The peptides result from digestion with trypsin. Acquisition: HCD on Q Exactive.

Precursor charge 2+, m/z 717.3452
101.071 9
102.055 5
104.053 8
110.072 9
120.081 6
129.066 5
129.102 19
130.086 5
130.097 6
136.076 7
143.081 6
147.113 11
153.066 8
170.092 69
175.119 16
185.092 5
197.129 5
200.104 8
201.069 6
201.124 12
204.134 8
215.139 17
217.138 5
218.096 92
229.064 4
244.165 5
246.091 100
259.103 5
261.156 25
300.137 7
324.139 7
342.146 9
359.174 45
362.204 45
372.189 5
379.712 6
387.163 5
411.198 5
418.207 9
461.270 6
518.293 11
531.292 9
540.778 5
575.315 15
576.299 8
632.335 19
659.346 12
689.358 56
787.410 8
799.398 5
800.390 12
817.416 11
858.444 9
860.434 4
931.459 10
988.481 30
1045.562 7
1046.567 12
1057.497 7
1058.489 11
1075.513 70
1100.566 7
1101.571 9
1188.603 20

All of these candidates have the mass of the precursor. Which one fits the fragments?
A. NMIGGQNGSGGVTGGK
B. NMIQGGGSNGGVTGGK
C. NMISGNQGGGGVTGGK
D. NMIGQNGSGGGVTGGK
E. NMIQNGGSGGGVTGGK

Final answer: C, NMISGNQGGGGVTGGK. The b and y ions that match come to 11 for A, 12 for B, 16 for C, 12 for D and 12 for E.

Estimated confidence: secure, 99%
Peak annotations: 101.071 is imm Q; 104.053 is imm M; 129.102 is y1-H2O; 130.086 is y1-NH3; 147.113 is y1; 201.124 is internal IS; 204.134 is y2; 218.096 is a2; 229.064 is b2-NH3; 246.091 is b2; 259.103 is internal SGN; 261.156 is y3; 342.146 is b3-NH3; 359.174 is b3; 362.204 is y4; 372.189 is internal ISGN; 387.163 is internal SGNQ; 461.270 is y5; 518.293 is y6; 575.315 is y7; 632.335 is y8; 689.358 is y9; 799.398 is y10-H2O; 800.390 is y10-NH3; 817.416 is y10; 931.459 is y11; 988.481 is y12; 1057.497 is y13-H2O; 1058.489 is y13-NH3; 1075.513 is y13; 1188.603 is y14